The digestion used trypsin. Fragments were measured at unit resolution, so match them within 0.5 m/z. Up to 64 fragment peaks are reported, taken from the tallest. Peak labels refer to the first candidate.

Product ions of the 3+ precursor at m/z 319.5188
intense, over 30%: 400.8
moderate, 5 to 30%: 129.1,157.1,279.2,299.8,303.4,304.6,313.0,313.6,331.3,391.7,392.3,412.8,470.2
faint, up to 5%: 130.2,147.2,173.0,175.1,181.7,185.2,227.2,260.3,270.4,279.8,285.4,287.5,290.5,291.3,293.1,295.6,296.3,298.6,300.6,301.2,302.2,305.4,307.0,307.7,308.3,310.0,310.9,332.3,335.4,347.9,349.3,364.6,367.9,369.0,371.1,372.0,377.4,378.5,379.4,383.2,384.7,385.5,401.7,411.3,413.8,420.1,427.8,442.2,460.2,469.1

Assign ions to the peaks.
y7++ 400.8 | a2+ or y1-H2O+ 129.1 | y3+ 331.3 | y7-H2O++ 391.7 | b2+ 157.1 | y5++ 279.2 | b7++ 349.3 | y2+ 260.3

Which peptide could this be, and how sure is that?
1) GVKDPEALK (confident, 99%)

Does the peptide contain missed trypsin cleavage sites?
1 skipped, after K3.

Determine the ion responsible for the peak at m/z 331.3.
What appears at m/z 331.3 is y3+, namely the last 3 residues (ALK), charge 1+.